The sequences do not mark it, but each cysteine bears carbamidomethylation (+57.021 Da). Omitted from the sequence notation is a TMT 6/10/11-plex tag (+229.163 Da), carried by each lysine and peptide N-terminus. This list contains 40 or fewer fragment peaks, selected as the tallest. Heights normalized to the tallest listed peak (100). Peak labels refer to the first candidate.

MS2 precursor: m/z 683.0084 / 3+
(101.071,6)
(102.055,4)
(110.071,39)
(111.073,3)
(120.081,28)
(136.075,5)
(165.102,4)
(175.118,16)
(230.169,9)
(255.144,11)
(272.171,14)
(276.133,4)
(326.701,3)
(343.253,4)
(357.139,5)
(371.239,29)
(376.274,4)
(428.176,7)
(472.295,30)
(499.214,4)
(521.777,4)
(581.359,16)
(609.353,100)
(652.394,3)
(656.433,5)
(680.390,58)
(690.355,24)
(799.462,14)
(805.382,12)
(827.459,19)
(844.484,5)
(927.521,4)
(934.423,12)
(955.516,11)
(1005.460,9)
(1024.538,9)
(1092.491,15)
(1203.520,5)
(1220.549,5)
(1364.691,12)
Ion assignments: 175.12 (y1), 272.17 (y2), 371.24 (y3), 690.36 (y6), 805.38 (y7), 934.42 (y8), 1005.46 (y9), 1092.49 (y10), 1220.55 (y11), 343.25 (b1), 472.30 (b2), 609.35 (b3), 680.39 (b4), 827.46 (b5), 955.52 (b6), 521.78 (b7^2), 255.14 (y2-17), 1203.52 (y11-17), 1024.54 (b7-18), 581.36 (a3), 652.39 (a4), 799.46 (a5), 927.52 (a6), 276.13 (int. FQ), 101.07 (imm Q), 102.06 (imm E), 110.07 (imm H), 120.08 (imm F), 230.17 (intact tag)
Peptide: LEHAFQSAEDGFDVPR
Confidence in the match: 99%
Modifications: only the fixed ones | Precursor mass error: +1.2 ppm | Cleavages seen: 13 of 15 | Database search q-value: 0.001 | Precursor neutral mass: 2046.003 Da | Residues the ladder does not order: G11-D13

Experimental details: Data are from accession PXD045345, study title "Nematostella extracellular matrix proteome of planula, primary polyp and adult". Material from Nematostella vectensis was analysed. Sample conditions: material: decellularized mesoglea (extracellular matrix). Protease used: trypsin. MS/MS acquired on Q Exactive.